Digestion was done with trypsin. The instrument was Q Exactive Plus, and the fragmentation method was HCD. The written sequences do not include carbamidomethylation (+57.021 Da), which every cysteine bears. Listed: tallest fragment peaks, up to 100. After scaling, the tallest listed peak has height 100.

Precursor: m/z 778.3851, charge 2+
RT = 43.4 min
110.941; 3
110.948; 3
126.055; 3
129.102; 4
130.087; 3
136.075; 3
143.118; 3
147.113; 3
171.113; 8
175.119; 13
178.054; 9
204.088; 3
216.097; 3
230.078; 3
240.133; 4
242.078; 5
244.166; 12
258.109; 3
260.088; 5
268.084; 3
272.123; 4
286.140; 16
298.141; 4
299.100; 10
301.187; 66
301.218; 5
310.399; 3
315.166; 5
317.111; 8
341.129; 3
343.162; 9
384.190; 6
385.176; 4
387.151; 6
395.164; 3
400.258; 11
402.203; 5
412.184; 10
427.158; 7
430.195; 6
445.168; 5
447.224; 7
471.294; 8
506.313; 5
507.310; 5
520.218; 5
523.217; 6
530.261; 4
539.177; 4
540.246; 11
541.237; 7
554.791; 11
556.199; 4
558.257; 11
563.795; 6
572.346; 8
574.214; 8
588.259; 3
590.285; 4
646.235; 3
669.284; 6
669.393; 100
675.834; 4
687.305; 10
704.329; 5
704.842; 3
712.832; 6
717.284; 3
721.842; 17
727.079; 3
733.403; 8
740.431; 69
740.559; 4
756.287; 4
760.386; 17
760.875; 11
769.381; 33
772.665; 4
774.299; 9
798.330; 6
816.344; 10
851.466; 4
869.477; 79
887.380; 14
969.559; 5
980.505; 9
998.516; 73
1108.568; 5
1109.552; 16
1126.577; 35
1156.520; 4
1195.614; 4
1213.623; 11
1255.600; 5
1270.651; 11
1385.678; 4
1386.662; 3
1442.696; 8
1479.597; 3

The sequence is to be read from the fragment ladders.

Charge 2+ and m/z 778.3851 put the neutral mass of the precursor at 1554.756 Da.

y ladder, read from the C-terminal end, beginning with water plus a proton (19.018):
y1 147.113: +128.095 = K
y2 244.166: +97.053 = P
y3 301.187: +57.021 = G
y4 400.258: +99.071 = V
y5 471.294: +71.036 = A
y6 572.346: +101.052 = T
y7 669.393: +97.047 = P
y8 740.431: +71.038 = A
y9 869.477: +129.046 = E
y10 998.516: +129.039 = E
y11 1126.577: +128.061 = Q
y12 1213.623: +87.046 = S
y13 1270.651: +57.028 = G
y14 1385.678: +115.027 = D
y15 1442.696: +57.018 = G
Delta (MH+ - last y): 113.07 = L/I

b ions in order from the N-terminus, measured from a proton (1.007):
b2 171.113: +170.106 = a gap that could be A + V, or G + L/I
b3 286.140: +115.027 = D
b4 343.162: +57.022 = G
b5 430.195: +87.033 = S
b6 558.257: +128.062 = Q
b7 687.305: +129.048 = E
b8 816.344: +129.039 = E
b9 887.380: +71.036 = A
b? 1156.520: +269.140 = residues not identified by this step
b? 1255.600: +99.080 = V
Gap between the last b ion and the whole peptide (MH+, less water): 282.15 = residues not identified by this step

Peptide matched to the spectrum: IGDGSQEEAPTAVGPK, computed mass 1554.753 Da. These steps cannot tell L from I.

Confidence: near certain, 99%
Peaks accounted for:
  669.39 y7
  869.48 y9
  998.52 y10
  740.43 y8
  301.19 y3
  1126.58 y11
  769.38 prec-H2O 2+
  721.84 y15 2+
  286.14 b3
  1109.55 y11-NH3
  887.38 b9
  244.17 y2
  400.26 y4
  1213.62 y12
  540.25 b6-H2O
  558.26 b6
  554.79 y11-H2O 2+
  1270.65 y13
  816.34 b8
  687.31 b7
  412.18 b5-H2O
  343.16 b4
  980.51 y10-H2O
  572.35 y6
  317.11 int. GDGS
  1442.70 y15
  171.11 b2
  471.29 y5
  712.83 y15-H2O 2+
  430.20 b5
  798.33 b8-H2O
  563.80 y11 2+
  669.28 b7-H2O
  387.15 int. QEE
  260.09 int. DGS
  402.20 a5
  1255.60 b13
  315.17 a4
  242.08 int. DGS-H2O
  1108.57 y11-H2O
  1156.52 b12
  129.10 y1-H2O
  851.47 y9-H2O
  530.26 a6
  298.14 int. EAP
  1385.68 y14
  1195.61 y12-H2O
  230.08 int. GDG
  258.11 int. QE
  216.10 int. SQ
  147.11 y1
  143.12 a2
  130.09 y1-NH3